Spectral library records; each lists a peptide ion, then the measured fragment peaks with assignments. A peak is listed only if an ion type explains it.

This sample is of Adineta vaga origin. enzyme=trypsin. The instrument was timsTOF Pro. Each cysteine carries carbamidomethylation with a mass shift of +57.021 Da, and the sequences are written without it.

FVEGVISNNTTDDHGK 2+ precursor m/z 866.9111
m/z 341.196 (I 3)(y3) m/z 357.216 (I 2)(internal-GVIS) m/z 385.210 (I 3)(internal-VEGV) m/z 399.224 (I 2)(internal-EGVI) m/z 433.212 (I 11)(b4) m/z 456.222 (I 2)(y4) m/z 504.282 (I 12)(a5) m/z 532.277 (I 13)(b5)
m/z 544.739 (I 1)(y10^2) m/z 571.247 (I 3)(y5) m/z 601.276 (I 2)(y11^2) m/z 617.368 (I 1)(a6) m/z 645.359 (I 7)(b6) m/z 672.297 (I 2)(y6) m/z 732.395 (I 2)(b7) m/z 773.350 (I 5)(y7)
m/z 887.388 (I 5)(y8) m/z 1001.428 (I 7)(y9) m/z 1088.463 (I 23)(y10) m/z 1183.527 (I 2)(y11-H2O) m/z 1201.544 (I 31)(y11) m/z 1357.628 (I 3)(y13) m/z 1468.662 (I 7)(y14-H2O) m/z 1486.680 (I 20)(y14)
m/z 1585.747 (I 3)(y15) m/z 1732.818 (I 100)(precursor)
Confidence: 0.99

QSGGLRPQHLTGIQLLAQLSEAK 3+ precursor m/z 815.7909
m/z 588.322 (I 3)(b11^2) m/z 599.329 (I 2)(b6) m/z 616.829 (I 5)(b12^2) m/z 673.369 (I 4)(b13^2) m/z 737.400 (I 3)(b14^2) m/z 746.403 (I 6)(y7) m/z 824.447 (I 3)(b8) m/z 859.487 (I 3)(y8)
m/z 886.009 (I 2)(b17^2) m/z 933.508 (I 1)(a9) m/z 961.493 (I 2)(b9) m/z 972.574 (I 2)(y9) m/z 1074.576 (I 4)(b10) m/z 1100.632 (I 3)(y10) m/z 1115.638 (I 3)(y21^2) m/z 1586.881 (I 4)(b15)
m/z 1699.968 (I 5)(b16) m/z 1771.005 (I 3)(b17) m/z 2299.250 (I 1)(b22) m/z 2445.361 (I 100)(precursor)
Confidence: 0.99

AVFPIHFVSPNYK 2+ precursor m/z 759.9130
m/z 310.176 (I 3)(y2) m/z 318.182 (I 2)(b3) m/z 348.204 (I 3)(internal-PIH) m/z 415.236 (I 3)(b4) m/z 495.273 (I 3)(internal-FPIH) m/z 500.322 (I 2)(a5) m/z 521.273 (I 11)(y4) m/z 528.321 (I 2)(b5)
m/z 594.340 (I 4)(internal-PIHFV) m/z 608.304 (I 12)(y5) m/z 637.380 (I 3)(a6) m/z 665.379 (I 7)(b6) m/z 665.849 (I 2)(y11-H2O^2) m/z 681.373 (I 4)(internal-PIHFVS) m/z 707.373 (I 12)(y6) m/z 812.446 (I 5)(b7)
m/z 854.442 (I 16)(y7) m/z 911.517 (I 6)(b8) m/z 991.501 (I 32)(y8) m/z 998.546 (I 5)(b9) m/z 1104.583 (I 8)(y9) m/z 1183.627 (I 4)(y10-H2O) m/z 1201.639 (I 71)(y10) m/z 1209.643 (I 3)(b11)
m/z 1330.691 (I 3)(y11-H2O) m/z 1348.708 (I 51)(y11) m/z 1447.778 (I 3)(y12) m/z 1518.813 (I 100)(precursor)
Confidence: 0.99

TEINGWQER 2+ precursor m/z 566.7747
m/z 231.100 (I 6)(b2) m/z 338.158 (I 3)(y5^2) m/z 432.224 (I 8)(y3) m/z 557.771 (I 3)(precursor-H2O^2) m/z 618.302 (I 17)(y4) m/z 675.321 (I 52)(y5) m/z 772.346 (I 17)(y6-NH3) m/z 789.364 (I 100)(y6)
m/z 885.422 (I 6)(y7-NH3) m/z 902.447 (I 56)(y7) m/z 1031.488 (I 4)(y8) m/z 1032.498 (I 4)(y8 isotope)
Confidence: 0.99